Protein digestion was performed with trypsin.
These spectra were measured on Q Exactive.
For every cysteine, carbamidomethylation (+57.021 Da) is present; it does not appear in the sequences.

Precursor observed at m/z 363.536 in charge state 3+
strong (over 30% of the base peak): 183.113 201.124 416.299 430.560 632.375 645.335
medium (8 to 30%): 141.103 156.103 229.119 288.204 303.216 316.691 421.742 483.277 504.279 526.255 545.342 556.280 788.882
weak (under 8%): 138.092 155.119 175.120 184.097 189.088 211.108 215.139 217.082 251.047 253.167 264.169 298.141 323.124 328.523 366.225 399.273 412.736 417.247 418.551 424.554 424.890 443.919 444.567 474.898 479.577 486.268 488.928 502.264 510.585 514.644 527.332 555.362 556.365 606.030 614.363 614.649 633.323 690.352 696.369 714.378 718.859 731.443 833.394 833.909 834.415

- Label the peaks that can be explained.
  y(2)	303.216
y(3)	416.299
y(4)	545.342
y(5)	632.375
y(5)(2+)	316.691
y(6)	731.443
y(6)(2+)	366.225
b(2)	229.119
y(3)-NH3	399.273
y(4)-H2O	527.332
y(4)-H2O(2+)	264.169
y(5)-H2O	614.363
y(7)-H2O(2+)	421.742
b(2)-H2O	211.108
b(5)-H2O	526.255
a(2)	201.124
int(SE-CO)	189.088
int(SE)	217.082
int(SEIR)	486.268

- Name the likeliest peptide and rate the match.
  {"DLEVSEIRK": "99%"}

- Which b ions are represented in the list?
  b2.

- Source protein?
  Titin (Ttn, A2ASS6), residues 19104 to 19112.

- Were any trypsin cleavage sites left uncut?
  Yes: after R8 (1 in all).